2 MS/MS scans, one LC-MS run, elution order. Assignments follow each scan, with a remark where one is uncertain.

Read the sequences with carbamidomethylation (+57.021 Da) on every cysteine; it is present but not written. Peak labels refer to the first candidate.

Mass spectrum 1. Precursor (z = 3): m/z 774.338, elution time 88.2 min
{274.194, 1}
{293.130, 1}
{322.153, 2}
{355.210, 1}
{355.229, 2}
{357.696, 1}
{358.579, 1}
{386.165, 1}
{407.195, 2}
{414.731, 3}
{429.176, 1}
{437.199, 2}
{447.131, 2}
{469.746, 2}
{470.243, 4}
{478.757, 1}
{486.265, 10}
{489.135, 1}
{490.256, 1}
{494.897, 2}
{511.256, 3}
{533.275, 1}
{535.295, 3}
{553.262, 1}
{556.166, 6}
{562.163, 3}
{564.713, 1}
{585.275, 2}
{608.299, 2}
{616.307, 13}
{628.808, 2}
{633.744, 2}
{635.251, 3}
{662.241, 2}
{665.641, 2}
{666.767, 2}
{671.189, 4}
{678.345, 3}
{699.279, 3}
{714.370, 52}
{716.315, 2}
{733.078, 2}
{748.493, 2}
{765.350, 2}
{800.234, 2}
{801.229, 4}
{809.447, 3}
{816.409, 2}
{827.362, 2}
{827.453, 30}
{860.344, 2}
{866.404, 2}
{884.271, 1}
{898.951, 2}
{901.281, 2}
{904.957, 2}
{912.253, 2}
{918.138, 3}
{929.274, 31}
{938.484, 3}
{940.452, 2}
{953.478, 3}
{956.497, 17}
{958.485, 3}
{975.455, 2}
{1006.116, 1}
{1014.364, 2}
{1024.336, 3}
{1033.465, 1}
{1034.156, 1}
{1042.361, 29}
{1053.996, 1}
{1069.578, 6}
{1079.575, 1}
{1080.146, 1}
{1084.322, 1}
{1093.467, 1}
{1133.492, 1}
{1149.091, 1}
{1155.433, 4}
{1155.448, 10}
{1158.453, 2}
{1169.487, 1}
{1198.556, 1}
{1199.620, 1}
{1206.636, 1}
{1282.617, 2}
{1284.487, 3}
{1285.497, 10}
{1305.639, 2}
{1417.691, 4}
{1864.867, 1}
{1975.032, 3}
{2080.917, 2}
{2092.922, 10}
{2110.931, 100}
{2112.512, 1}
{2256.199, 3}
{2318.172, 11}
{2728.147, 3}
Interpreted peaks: nothing assigned
ID: no reliable match

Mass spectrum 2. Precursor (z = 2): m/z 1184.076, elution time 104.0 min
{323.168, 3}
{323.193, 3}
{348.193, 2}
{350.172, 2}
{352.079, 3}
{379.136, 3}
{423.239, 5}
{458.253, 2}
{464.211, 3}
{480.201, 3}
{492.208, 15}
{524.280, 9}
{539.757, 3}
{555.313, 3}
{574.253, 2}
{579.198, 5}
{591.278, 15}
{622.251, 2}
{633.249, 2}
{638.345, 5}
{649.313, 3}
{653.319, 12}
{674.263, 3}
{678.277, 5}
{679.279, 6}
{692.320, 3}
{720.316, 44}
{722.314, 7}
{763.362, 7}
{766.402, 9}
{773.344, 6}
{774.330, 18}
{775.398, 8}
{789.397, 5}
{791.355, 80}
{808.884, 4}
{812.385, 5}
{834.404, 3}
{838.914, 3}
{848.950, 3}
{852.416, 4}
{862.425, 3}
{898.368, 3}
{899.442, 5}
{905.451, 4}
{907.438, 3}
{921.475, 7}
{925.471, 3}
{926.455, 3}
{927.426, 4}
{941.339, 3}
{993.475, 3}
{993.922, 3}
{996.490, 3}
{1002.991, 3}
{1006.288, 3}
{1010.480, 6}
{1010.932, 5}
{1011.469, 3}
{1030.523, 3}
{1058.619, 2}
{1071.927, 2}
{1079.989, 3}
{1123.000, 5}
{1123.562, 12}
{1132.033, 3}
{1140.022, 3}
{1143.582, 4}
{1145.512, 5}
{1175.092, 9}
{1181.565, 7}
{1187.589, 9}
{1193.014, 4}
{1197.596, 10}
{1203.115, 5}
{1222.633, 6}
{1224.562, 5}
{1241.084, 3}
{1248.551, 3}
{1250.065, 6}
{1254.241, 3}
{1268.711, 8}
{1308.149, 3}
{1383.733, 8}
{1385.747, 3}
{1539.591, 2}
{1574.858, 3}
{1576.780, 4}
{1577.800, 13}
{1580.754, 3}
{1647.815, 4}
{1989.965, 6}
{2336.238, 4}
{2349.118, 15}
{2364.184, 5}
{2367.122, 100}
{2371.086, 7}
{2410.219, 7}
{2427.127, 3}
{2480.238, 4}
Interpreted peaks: nothing assigned
ID: no peptide assigned

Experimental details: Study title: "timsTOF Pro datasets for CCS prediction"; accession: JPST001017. The sample analysed here came from Escherichia coli. Tryptic digest of Escherichia coli proteins was fractionated by strong cation exchange (SCX) StageTips and measured on a trapped ion mobility instrument. The data serve to test a model that predicts peptide collision cross section (CCS) values. Conditions of this sample: run type: fraction series; extract: tryptic digest, SCX StageTip fractionation; fraction: SCX fraction 1. The proteins were cleaved with trypsin. The data come from timsTOF Pro.